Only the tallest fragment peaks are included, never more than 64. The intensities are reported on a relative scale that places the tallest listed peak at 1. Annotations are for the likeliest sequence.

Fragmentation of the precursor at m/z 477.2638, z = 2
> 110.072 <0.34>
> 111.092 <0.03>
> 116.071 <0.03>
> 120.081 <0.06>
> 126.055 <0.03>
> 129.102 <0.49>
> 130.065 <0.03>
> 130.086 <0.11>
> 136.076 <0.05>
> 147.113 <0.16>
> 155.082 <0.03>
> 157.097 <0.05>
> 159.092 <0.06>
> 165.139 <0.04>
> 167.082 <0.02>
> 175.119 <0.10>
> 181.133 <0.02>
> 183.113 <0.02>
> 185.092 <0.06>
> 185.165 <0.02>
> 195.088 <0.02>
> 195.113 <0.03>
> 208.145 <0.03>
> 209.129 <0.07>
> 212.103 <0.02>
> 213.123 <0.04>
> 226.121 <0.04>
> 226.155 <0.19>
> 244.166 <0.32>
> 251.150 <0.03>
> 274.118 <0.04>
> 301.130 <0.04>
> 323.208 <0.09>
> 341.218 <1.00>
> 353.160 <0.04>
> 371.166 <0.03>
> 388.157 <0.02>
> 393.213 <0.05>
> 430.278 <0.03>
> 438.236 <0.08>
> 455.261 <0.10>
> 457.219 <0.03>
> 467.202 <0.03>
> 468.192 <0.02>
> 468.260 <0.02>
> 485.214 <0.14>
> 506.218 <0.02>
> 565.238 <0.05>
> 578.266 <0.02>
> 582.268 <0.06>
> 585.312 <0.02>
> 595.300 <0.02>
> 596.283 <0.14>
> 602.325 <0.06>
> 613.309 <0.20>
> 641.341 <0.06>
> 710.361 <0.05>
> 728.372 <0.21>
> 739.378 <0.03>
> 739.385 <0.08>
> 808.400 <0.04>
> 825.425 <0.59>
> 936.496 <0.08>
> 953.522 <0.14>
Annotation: 147.113 y1; 244.166 y2; 341.218 y3; 455.261 y4; 641.341 y5; 728.372 y6; 825.425 y7; 226.155 b2; 613.309 b5; 710.361 b6; 129.102 y1-H2O; 130.086 y1-NH3; 323.208 y3-H2O; 438.236 y4-NH3; 808.400 y7-NH3; 208.145 b2-H2O; 209.129 b2-NH3; 595.300 b5-H2O; 596.283 b5-NH3; 585.312 a5; 468.260 prec-H2O²⁺; 953.522 prec; 157.097 internal PS-CO; 167.082 internal PS-H2O; 185.092 internal PS; 195.113 internal PP; 212.103 internal NP; 274.118 internal SW; 301.130 internal WN; 485.214 internal PSWN; 582.268 internal PSWNP; 159.092 immonium W
Proposed peptides:
- KPSWNPPK [0.99]
PTMs: none
Calculated monoisotopic mass: 952.5131 Da
Mass error: -0.0 ppm
Explained intensity: 75%
Cleavages seen: 7 of 7
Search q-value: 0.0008
Observed mass: 952.513 Da
Stretches of unproven order: none

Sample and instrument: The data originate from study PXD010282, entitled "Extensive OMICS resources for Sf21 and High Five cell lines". Organisms in this study: Spodoptera frugiperda and Trichoplusia ni. Recorded for this sample: strain: Sf21; material: cells; extract: tryptic peptides, high pH reversed-phase prefractionated; method: MaxQuant Andromeda peak list, HCD FTMS. Digested with trypsin. Where isotope peaks gave a fragment's charge, it was converted to its singly charged m/z.